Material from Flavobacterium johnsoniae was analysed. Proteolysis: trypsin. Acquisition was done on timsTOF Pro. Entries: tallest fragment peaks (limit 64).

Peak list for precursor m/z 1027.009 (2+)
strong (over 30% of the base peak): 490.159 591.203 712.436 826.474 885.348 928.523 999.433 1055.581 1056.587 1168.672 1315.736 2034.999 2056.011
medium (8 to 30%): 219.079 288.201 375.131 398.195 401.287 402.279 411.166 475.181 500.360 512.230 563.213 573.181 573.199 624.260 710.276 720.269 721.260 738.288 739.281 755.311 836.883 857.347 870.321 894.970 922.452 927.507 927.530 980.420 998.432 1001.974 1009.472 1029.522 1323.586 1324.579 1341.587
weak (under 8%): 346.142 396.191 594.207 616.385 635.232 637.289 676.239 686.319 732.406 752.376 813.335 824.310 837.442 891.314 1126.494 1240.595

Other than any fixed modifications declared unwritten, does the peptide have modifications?
None.

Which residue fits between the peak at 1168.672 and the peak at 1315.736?
gap=147.064; residue=phenylalanine (F); residue mass=147.068

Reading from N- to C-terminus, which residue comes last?
R = arginine.

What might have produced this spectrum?
- DMQDTFFIQTNPDVLLR: 99%

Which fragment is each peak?
219.079 is a2; 288.201 is y2; 375.131 is b3; 396.191 is internal TFF; 401.287 is y3; 490.159 is b4; 500.360 is y4; 563.213 is a5; 573.199 is b5-H2O; 591.203 is b5; 712.436 is y6; 720.269 is b6-H2O; 721.260 is b6-NH3; 738.288 is b6; 826.474 is y7; 857.347 is a7; 885.348 is b7; 894.970 is y15-H2O++; 927.530 is y8; 980.420 is b8-H2O; 998.432 is b8; 1055.581 is y9; 1126.494 is b9; 1168.672 is y10; 1315.736 is y11; 1323.586 is b11-H2O; 1324.579 is b11-H2O isotope; 1341.587 is b11